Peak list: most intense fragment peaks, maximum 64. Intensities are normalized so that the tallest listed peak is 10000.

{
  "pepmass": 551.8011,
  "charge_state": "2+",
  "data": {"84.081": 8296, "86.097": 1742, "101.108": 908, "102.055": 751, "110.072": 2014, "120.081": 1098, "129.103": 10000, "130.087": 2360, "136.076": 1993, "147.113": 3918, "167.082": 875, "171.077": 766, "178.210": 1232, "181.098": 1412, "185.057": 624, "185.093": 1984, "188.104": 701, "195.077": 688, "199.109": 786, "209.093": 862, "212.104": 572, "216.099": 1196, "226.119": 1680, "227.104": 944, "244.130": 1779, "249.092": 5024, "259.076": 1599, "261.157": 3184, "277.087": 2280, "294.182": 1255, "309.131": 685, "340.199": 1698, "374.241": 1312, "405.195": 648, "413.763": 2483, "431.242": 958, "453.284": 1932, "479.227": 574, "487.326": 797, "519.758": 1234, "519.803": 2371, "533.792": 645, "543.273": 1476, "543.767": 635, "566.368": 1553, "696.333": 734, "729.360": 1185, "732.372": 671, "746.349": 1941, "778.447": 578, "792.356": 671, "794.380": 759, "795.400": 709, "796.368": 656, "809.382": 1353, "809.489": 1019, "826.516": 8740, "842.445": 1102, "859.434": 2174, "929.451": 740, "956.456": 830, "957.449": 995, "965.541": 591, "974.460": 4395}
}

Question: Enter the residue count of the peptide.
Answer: Residue count: 9.

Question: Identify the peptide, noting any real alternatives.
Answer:
1. M[Oxidation]EPNKIINK - 99%

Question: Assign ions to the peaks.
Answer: 84.081 is immonium K-NH3; 86.097 is immonium L/I; 101.108 is immonium K; 102.055 is immonium E; 129.103 is y1-H2O+; 130.087 is y1-NH3+; 147.113 is y1+; 244.130 is y2-NH3+; 249.092 is a2+; 259.076 is b2-H2O+; 261.157 is y2+; 277.087 is b2+; 340.199 is PNK internal; 374.241 is y3+; 413.763 is y7++; 453.284 is PNKI internal; 487.326 is y4+; 519.803 is parent-CH4SO++; 566.368 is PNKII internal; 729.360 is b6+; 778.447 is b7-CH4SO+; 809.489 is y7-NH3+; 826.516 is y7+; 842.445 is b7+

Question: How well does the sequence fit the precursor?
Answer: The calculated m/z equals 551.7999; accordingly, the error equals +2.2 ppm.

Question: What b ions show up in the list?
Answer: b2, b6 and b7.

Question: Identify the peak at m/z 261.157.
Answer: m/z 261.157 is due to y2+, that is, the last 2 residues (NK), charge 1+.

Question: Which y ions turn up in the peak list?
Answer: y1, y2, y3, y4 and y7.